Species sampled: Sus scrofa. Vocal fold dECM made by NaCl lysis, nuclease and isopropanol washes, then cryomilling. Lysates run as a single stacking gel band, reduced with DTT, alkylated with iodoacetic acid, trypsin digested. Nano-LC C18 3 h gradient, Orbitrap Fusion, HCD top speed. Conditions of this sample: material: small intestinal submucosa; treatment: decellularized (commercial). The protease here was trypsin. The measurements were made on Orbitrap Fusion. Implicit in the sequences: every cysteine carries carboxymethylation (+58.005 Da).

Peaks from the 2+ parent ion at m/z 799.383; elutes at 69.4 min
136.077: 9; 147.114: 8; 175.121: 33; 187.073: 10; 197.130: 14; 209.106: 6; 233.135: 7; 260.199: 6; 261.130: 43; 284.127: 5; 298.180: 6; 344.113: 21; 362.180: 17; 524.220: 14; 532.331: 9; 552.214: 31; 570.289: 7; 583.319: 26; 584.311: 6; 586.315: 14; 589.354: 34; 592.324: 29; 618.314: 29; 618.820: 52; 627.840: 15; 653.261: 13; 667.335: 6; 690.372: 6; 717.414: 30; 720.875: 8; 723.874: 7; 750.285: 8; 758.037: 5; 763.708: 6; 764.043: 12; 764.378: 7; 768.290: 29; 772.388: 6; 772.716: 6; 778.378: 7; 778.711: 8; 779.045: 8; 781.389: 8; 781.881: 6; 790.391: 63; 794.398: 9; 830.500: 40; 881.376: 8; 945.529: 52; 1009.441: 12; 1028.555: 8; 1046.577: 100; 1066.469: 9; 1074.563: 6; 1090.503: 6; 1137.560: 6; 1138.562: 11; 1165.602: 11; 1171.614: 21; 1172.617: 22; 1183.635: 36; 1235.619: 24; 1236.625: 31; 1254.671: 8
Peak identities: y1 +R at 175.121, y4 +PFL at 532.331, y5 +G at 589.354, y6 +Q at 717.414, y7 +I at 830.500, y8 +D at 945.529, y9 +T at 1046.577, y10 +H at 1183.635, y10(2+) at 592.324, y11 +A at 1254.671, y11(2+) at 627.840, y13(2+) +GE at 720.875, b3 +[Formyl]-EGE at 344.113, b5 +AH at 552.214, b6 +T at 653.261, b7 +D at 768.290, b8 +I at 881.376, b9 +Q at 1009.441, y10-H2O(2+) at 583.319, b7-H2O at 750.285, a2 at 187.073, a5 at 524.220, parent-H2O(2+) at 790.391, int AH at 209.106
Match: [Formyl]-EGEAHTDIQGPFLR
Assignment confidence: 85%
Not ruled out: none close
Matched intensity: 57%; Bonds covered: 10 of 13; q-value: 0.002; Observed mass: 1596.751 Da